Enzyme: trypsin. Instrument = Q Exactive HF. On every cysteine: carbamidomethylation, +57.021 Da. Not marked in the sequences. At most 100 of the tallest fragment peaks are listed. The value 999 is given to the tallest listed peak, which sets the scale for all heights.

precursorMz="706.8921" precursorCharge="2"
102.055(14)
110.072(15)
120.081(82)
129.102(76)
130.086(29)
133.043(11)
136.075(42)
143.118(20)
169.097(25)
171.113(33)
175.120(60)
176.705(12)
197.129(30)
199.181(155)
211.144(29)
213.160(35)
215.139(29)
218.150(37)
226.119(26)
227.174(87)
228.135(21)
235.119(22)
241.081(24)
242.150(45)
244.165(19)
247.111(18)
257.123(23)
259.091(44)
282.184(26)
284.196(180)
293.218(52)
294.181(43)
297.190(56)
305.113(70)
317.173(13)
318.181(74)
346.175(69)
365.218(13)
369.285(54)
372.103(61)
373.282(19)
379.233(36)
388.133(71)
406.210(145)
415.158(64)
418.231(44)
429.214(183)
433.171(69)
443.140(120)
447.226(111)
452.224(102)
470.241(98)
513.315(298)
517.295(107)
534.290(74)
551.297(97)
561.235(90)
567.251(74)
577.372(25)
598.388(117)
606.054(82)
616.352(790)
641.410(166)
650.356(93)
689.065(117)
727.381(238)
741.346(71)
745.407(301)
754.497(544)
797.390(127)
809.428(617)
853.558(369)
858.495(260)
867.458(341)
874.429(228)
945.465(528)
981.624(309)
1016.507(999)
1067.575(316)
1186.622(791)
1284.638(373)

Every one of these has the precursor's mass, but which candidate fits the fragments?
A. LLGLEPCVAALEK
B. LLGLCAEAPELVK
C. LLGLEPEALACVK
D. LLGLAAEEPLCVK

It is D, LLGLAAEEPLCVK. The b and y ion matches total 5 for A, 5 for B, 6 for C and 9 for D.

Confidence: near certain
Fragment matches: 406.210 y3 | 616.352 y5 | 874.429 y7 | 945.465 y8 | 1016.507 y9 | 1186.622 y11 | 650.356 y12++ | 227.174 b2 | 284.196 b3 | 129.102 y1-H2O | 130.086 y1-NH3 | 727.381 y6-H2O | 429.214 y7-NH3++ | 199.181 a2 | 242.150 internal GLA | 470.241 internal PLCV | 102.055 Imm-E | 133.043 Imm-C(cam)